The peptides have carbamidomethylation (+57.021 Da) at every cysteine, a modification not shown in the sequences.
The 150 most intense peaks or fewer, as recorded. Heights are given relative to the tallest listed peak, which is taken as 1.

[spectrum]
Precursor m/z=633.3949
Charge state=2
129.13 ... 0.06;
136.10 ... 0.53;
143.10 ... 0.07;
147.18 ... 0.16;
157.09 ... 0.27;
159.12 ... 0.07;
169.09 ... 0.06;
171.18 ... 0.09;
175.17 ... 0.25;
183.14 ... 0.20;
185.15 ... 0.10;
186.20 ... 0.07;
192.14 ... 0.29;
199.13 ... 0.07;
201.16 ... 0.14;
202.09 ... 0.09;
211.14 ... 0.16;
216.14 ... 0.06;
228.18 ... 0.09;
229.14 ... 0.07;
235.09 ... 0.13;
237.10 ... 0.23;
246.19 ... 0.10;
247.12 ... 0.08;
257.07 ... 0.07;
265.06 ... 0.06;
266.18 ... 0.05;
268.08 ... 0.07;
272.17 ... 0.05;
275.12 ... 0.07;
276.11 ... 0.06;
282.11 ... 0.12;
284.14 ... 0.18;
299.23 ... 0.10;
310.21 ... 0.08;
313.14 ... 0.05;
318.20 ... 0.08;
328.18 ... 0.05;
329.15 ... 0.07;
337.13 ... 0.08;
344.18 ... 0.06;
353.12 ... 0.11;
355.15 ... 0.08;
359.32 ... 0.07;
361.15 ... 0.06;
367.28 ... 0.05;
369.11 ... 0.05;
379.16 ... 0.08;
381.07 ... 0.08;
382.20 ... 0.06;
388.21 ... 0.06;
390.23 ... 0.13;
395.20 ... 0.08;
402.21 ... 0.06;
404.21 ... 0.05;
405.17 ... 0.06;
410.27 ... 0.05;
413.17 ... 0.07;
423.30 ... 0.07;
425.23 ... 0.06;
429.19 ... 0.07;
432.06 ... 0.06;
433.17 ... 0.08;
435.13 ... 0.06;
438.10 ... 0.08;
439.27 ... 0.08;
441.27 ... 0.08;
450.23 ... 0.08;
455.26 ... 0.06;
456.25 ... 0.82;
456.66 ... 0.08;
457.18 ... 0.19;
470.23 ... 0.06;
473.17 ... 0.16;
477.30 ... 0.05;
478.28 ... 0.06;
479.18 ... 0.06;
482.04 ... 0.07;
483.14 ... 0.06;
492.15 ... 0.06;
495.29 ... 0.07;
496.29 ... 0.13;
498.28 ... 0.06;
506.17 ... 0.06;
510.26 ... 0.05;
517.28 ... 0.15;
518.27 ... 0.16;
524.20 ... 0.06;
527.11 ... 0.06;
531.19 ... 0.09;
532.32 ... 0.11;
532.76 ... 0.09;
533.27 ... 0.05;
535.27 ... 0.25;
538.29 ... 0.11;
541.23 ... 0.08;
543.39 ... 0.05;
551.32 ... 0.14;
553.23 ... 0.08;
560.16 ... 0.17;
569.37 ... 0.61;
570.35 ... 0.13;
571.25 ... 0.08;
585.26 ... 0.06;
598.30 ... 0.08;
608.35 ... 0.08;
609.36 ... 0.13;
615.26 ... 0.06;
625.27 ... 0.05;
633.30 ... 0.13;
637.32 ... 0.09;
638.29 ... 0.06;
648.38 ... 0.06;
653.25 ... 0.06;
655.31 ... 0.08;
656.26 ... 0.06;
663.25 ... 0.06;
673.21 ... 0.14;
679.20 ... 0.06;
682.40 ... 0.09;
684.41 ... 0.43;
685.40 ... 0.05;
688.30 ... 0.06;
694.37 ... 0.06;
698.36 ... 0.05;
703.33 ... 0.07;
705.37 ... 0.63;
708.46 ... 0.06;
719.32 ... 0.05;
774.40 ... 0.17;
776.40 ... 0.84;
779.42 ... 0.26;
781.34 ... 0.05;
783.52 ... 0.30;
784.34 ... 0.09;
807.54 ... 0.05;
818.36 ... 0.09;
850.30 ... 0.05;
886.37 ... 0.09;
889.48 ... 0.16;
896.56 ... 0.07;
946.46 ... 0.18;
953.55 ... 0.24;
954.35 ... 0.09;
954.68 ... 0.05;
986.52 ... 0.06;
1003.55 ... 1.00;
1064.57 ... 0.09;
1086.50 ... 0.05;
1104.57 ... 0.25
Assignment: LAQGLVDLPLVK
Reliability: 0.99
Formula: C59H104N14O16
Mass error: -0.2 ppm
Matched intensity: 28%
Protein match: L-threonine aldolase (Tery_1646, Q115A4)
Protein's organism: Trichodesmium erythraeum
Assigned peaks:
ion	m/z
b_10-NH3	1003.55
y_4	456.25
y_5	569.37
y_6	684.41
y_7	783.52
a_2	157.09
y_9	953.55
b_9-H2O	889.48
y_1	147.18
y_5-H2O	551.32
y_5 iso1	570.35
b_4-NH3	353.12
y_2	246.19
b_2	185.15
y_2-H2O	228.18
y_10-NH3	1064.57
y_7 iso1	784.34
y_3	359.32
y_8	896.56
a_5	455.26
b_3	313.14
y_6 iso1	685.40

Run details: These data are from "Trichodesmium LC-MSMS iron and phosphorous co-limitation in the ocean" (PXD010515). The biological source of the sample is Trichodesmium erythraeum IMS101. Recorded for this sample: strain: IMS101. The protease here was trypsin. Mass spectrometer used: Orbitrap Fusion. MS2 resolution: low (0.5 m/z tolerance).